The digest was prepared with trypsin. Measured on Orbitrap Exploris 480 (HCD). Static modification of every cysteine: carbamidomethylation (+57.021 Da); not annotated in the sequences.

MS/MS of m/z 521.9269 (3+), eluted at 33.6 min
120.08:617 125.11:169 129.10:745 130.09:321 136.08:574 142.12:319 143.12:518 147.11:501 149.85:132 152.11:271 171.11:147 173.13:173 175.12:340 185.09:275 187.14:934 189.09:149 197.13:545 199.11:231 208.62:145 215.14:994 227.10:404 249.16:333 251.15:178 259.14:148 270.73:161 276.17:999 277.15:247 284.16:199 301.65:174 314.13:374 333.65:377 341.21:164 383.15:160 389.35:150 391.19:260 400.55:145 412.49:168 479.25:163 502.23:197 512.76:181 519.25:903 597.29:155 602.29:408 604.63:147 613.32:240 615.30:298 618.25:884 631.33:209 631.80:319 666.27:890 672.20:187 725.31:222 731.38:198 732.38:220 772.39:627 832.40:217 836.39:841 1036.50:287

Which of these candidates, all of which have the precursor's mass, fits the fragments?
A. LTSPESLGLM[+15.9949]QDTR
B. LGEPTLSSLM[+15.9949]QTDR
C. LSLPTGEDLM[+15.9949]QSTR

A, namely LTSPESLGLM[+15.9949]QDTR.

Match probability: 99%
Marked peaks: int(LG-CO) = 143.12 | int(LG) = 171.11 | y1 = 175.12 | int(SP) = 185.09 | a2 = 187.14 | int(TS) = 189.09 | b2-H2O = 197.13 | int(PE-CO) = 199.11 | b2 = 215.14 | int(PE) = 227.10 | y2-NH3 = 259.14 | y2 = 276.17 | b3-H2O = 284.16 | y5-CH4SO^2 = 301.65 | int(SPE) = 314.13 | y5^2 = 333.65 | y3 = 391.19 | y4-NH3 = 502.23 | y4 = 519.25 | b6-H2O = 597.29 | y5-CH4SO = 602.29 | b6 = 615.30 | y11^2 = 631.80 | y5 = 666.27 | y7-CH4SO = 772.39 | y7 = 836.39 | y9 = 1036.50